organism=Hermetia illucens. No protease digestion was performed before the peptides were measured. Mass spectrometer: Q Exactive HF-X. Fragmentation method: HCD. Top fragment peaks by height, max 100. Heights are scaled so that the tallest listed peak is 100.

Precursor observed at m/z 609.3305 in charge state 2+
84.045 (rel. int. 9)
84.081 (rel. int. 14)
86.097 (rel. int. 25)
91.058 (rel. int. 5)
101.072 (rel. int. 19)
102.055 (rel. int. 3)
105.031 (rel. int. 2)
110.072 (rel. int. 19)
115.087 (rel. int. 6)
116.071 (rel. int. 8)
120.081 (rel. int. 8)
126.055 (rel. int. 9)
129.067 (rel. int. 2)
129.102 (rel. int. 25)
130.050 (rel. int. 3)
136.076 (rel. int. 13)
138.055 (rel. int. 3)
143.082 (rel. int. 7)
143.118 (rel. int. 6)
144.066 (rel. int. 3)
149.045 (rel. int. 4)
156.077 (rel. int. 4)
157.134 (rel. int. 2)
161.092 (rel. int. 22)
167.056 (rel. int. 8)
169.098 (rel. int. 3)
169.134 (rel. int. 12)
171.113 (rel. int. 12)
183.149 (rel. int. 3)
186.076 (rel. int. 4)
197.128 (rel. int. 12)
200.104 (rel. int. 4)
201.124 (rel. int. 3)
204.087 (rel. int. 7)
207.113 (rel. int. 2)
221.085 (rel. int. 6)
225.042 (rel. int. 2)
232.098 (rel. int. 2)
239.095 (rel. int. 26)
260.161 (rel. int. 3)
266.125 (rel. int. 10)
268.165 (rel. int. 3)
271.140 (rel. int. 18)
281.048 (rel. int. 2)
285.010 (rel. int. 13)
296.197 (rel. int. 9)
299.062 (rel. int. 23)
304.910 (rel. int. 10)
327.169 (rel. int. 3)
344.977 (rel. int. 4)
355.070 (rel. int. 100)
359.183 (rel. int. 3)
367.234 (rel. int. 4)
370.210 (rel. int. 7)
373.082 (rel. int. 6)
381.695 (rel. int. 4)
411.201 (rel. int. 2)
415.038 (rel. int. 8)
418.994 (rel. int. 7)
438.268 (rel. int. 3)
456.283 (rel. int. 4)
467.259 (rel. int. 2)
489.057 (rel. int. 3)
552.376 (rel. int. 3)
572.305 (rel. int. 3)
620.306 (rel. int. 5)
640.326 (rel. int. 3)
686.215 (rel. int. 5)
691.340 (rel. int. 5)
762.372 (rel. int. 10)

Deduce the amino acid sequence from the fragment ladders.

Neutral mass 1216.646 Da (precursor m/z 609.3305, 2+).

y ions, from the C-terminus, starting at water plus a proton (19.018):
y2 161.092: +142.074 = a mass that would fit A + A
y3 260.161: +99.069 = V
y5 456.283: +196.122 = a gap that could be P + V
MH+ - last y ion: 761.37 = an unresolved gap

b series, reading in from the N-terminus, initial value a proton (1.007):
b2 143.082: +142.075 = a mass that would fit A + A
b3 271.140: +128.058 = Q
b4 370.210: +99.070 = V
b6 620.306: +250.096 = a gap that could be C + F, or S + Y
b7 691.340: +71.034 = A

Between the cleavages of b 691.340 and y 456.283, by the precursor mass: 71.04 = A

The steps fix {142.075}QV{250.096}AA{196.122}V{142.074}, where a mass stands for residues that they leave open.

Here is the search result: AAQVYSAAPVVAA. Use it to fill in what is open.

142.075: AA, 142.074 by calculation
250.096: YS, 250.095 by calculation
196.122: PV, 196.121 by calculation
142.074: AA, 142.074 by calculation
Whole peptide: calculated 1216.645 Da, measured 1216.646.

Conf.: near certain, 99%
Identified fragments: 161.092 y(2) | 101.072 Imm-Q | 271.140 b(3) | 136.076 Imm-Y | 84.045 Imm-Q-NH3 | 143.082 b(2) | 370.210 b(4) | 115.087 a(2) | 620.306 b(6) | 691.340 b(7) | 456.283 y(5) | 260.161 y(3)